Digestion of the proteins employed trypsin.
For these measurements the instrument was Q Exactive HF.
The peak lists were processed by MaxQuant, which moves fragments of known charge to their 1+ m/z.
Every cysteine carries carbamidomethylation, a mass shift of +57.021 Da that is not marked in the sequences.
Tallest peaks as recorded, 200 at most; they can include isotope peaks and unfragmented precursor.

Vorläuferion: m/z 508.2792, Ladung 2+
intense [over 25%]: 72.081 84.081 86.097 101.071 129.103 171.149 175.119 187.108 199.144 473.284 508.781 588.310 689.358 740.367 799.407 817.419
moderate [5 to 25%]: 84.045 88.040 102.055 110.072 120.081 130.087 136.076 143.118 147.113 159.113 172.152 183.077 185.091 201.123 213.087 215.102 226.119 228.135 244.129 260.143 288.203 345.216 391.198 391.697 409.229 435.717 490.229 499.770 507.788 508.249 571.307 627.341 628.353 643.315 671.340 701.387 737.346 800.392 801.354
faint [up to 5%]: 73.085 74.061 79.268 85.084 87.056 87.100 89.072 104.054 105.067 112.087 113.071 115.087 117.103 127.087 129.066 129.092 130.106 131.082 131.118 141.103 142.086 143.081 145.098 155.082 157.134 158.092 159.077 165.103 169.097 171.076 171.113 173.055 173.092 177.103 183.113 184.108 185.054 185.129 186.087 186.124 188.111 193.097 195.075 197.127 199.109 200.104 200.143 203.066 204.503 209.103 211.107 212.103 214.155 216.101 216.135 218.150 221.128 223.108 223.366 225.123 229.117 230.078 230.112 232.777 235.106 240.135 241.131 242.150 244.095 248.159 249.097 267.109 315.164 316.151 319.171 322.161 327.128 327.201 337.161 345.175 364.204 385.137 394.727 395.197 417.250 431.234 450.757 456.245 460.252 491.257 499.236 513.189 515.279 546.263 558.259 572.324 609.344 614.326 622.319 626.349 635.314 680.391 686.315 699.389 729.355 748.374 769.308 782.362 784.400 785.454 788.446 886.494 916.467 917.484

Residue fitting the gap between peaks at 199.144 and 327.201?
Difference 128.057, in line with glutamine (Q) (residue mass 128.059).

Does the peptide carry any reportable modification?
None.

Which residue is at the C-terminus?
It is arginine (R).

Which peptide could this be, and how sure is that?
VVQTDGQLR, 99%

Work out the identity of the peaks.
171.149 -> a2, 72.081 -> Imm-V, 799.407 -> y7-H2O, 817.419 -> y7, 86.097 -> Imm-L/I, 689.358 -> y6, 473.284 -> y4, 175.119 -> y1, 588.310 -> y5, 101.071 -> Imm-Q, 199.144 -> b2, 84.045 -> Imm-Q-NH3, 800.392 -> y7-NH3, 288.203 -> y2, 228.135 -> int(VQ), 172.152 -> a2 M+1, 499.770 -> prec-NH3^2, 88.040 -> Imm-D, 327.201 -> b3, 158.092 -> y1-NH3, 230.112 -> int(QT), 212.103 -> int(QT-H2O), 87.100 -> Imm-L/I M+1, 112.087 -> Imm-R-NH3, 74.061 -> Imm-T, 186.087 -> int(GQ), 214.155 -> int(QL-CO), 242.150 -> int(QL), 73.085 -> Imm-V M+1, 173.055 -> int(DG)

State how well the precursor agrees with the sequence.
Taking 508.2802 as the calculated m/z, the error equals -1.9 ppm.

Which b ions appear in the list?
b2 and b3.

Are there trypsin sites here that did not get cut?
No site was missed.